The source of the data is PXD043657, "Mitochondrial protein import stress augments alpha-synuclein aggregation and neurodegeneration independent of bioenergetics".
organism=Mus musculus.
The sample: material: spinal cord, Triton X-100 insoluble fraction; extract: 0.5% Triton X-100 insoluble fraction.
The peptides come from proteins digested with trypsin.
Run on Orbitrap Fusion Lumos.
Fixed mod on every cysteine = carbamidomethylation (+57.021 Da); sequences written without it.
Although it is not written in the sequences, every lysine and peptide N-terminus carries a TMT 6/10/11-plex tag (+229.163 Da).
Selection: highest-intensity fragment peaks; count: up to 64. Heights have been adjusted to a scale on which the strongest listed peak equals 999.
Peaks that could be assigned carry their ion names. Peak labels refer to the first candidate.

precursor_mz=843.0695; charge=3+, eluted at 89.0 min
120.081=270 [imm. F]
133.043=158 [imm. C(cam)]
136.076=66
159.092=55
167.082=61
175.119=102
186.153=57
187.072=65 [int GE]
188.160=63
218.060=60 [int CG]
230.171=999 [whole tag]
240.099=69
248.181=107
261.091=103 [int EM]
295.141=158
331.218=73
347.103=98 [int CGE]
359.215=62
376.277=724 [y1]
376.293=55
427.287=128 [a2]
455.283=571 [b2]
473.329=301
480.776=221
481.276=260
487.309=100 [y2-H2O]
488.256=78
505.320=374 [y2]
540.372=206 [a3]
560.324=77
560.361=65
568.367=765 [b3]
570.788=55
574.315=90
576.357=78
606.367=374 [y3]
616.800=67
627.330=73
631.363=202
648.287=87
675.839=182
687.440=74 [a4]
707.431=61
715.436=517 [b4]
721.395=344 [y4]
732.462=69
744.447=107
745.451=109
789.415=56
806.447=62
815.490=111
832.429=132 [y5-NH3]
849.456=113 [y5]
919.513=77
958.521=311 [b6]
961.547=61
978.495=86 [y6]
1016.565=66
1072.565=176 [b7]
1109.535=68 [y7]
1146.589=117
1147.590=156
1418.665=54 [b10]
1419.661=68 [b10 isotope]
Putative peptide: PQLFQDNCGEMEQDTEK
Chance of being right: 0.99
Modified residues: only the fixed ones
Molecular formula: C100[13C]8H169N25[15N]2O38S2
Monoisotopic mass: 2526.1772 Da
Error: +3.7 ppm
Intensity explained: 65%
Bond coverage: 12 of 16
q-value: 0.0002
Species: Mus musculus
Residues whose order the peaks leave open: P1-Q2, Q5-D6, C8-E10